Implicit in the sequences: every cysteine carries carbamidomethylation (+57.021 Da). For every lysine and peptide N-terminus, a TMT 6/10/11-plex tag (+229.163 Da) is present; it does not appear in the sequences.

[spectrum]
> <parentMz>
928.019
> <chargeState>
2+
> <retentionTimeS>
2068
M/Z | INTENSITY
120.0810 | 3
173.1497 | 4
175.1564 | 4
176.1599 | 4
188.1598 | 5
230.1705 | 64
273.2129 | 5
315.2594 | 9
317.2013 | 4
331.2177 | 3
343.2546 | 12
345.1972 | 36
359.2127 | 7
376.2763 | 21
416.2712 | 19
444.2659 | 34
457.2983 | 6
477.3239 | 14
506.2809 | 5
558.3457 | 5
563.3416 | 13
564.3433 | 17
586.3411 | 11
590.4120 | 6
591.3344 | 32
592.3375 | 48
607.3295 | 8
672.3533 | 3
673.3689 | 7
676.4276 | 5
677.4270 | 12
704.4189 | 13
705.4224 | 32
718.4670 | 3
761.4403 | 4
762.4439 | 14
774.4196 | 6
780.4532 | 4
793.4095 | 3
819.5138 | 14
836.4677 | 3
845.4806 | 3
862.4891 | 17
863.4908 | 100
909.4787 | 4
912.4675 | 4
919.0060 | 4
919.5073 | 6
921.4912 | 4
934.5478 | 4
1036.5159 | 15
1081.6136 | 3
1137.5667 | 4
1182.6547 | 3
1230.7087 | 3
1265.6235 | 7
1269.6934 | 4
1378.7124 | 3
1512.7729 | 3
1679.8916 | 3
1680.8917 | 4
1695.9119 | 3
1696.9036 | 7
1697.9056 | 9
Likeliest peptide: LNESTFDTQITK
Conf.: 99%
Molecular formula: C76[13C]8H137N17[15N]2O27
Calculated mass: 1854.0140 Da
Explained intensity: 33%
Observed mass: 1854.023 Da
Ion assignments:
- whole tag, 230.1705
- y1, 376.2763
- b7, 1036.5159
- y2, 477.3239
- y5, 819.5138
- b1, 343.2546
- b3, 586.3411
- a1, 315.2594
- b9, 1265.6235
- b4, 673.3689
- y3, 590.4120
- b5, 774.4196
- p-NH3++, 919.5073
- b2, 457.2983
- a3, 558.3457
- y9, 1269.6934
- p-H2O++, 919.0060
- y6, 934.5478
- b6, 921.4912
- b8, 1137.5667
- y4, 718.4670
- y11, 1512.7729
- y8, 1182.6547
- y7, 1081.6136
- b10, 1378.7124
- Imm-F, 120.0810

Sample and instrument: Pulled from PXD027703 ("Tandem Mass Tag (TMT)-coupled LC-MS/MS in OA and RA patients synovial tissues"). Source organism: Homo sapiens. The sample: run type: fraction series; material: synovial tissue; mixed groups: rheumatoid arthritis pools and osteoarthritis pools; extract: high pH reversed-phase peptide fraction. The protease here was trypsin. Instrument and fragmentation method: Q Exactive, HCD.